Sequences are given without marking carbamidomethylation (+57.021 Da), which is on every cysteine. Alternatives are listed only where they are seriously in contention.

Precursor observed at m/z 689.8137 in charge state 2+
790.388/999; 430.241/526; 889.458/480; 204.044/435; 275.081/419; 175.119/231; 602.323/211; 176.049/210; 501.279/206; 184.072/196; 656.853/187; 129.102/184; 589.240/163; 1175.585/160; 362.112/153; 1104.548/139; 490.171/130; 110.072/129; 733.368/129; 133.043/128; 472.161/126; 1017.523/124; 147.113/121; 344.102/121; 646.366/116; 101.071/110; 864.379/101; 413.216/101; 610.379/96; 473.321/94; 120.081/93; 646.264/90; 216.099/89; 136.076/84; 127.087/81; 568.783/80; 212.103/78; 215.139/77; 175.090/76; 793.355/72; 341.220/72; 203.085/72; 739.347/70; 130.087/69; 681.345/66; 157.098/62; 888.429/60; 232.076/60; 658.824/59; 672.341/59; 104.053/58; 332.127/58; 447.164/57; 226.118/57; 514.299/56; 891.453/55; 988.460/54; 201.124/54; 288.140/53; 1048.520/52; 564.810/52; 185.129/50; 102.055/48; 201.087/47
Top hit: [Carbamyl]-CASQVGMTAPGTR
Estimated probability: 99%
Elemental formula: C53H91N19O20S2
Monoisotopic mass: 1377.6129 Da
Share of listed intensity explained: 67%
Order not shown by the fragments: P10-T12
Identified fragments:
y1 +R 175.12
y4 +PGT 430.24
y5 +A 501.28
y6 +T 602.32
y7 +M 733.37
y8 +G 790.39
y9 +V 889.46
y10 +Q 1017.52
y11 +S 1104.55
y12 +A 1175.59
b1 +[Carbamyl]-C 204.04
b2 +A 275.08
b3 +S 362.11
b4 +Q 490.17
b5 +V 589.24
b6 +G 646.26
y4-NH3 413.22
b3-H2O 344.10
b4-H2O 472.16
a1 176.05
int(VG-CO) 129.10
int(VG) 157.10
int(SQ) 216.10
int(APG) 226.12
int(VGM) 288.14
immonium Q 101.07
immonium M 104.05
immonium C(cam) 133.04

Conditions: Taxon: Homo sapiens. The protease used was trypsin. Spectra were acquired by HCD fragmentation.